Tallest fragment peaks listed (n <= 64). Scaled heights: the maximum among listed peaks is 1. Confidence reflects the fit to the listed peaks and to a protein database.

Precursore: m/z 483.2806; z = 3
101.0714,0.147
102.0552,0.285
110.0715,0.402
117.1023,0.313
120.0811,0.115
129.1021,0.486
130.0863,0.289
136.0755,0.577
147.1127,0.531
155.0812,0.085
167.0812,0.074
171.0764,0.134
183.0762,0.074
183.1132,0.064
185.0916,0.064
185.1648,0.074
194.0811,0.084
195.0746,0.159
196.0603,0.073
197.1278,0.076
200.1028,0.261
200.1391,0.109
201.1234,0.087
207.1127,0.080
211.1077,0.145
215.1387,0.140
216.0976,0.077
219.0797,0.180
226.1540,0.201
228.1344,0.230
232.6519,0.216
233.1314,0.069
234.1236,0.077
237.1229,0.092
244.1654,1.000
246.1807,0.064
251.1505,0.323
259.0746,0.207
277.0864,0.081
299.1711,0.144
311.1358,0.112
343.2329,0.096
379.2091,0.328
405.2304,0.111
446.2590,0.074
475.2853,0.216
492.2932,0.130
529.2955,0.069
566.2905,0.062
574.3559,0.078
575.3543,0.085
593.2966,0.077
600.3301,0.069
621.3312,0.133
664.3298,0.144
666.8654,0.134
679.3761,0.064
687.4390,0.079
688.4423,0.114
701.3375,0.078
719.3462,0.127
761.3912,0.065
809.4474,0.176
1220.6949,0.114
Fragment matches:
147.1127 → y1
244.1654 → y2
343.2329 → y3
809.4474 → y7
405.2304 → y7^2+
1220.6949 → y11
228.1344 → b2
299.1711 → b3
129.1021 → y1-18
130.0863 → y1-17
226.1540 → y2-18
211.1077 → b2-17
200.1391 → a2
101.0714 → imm Q
102.0552 → imm E
110.0715 → imm H
Proposed sequence: VQAQVIHETVVPK
P(correct): 99%
PTMs: none
Mass error: +0.3 ppm
Explained intensity: 42%
Cleavages seen: 6 of 12
Precursor neutral mass: 1446.820 Da
Order not shown by the fragments: V1-Q2, Q4-I6, H7-V10

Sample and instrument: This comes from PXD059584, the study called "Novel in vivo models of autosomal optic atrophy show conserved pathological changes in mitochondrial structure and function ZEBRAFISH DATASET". Sample origin: Danio rerio. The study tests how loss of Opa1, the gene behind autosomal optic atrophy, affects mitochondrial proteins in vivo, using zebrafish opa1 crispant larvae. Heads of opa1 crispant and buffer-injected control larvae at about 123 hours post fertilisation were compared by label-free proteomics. Experimental condition: material: larval heads. Protein digestion was performed with trypsin. Spectra were acquired on Q Exactive. Note that fragments of known charge are reported as if singly charged.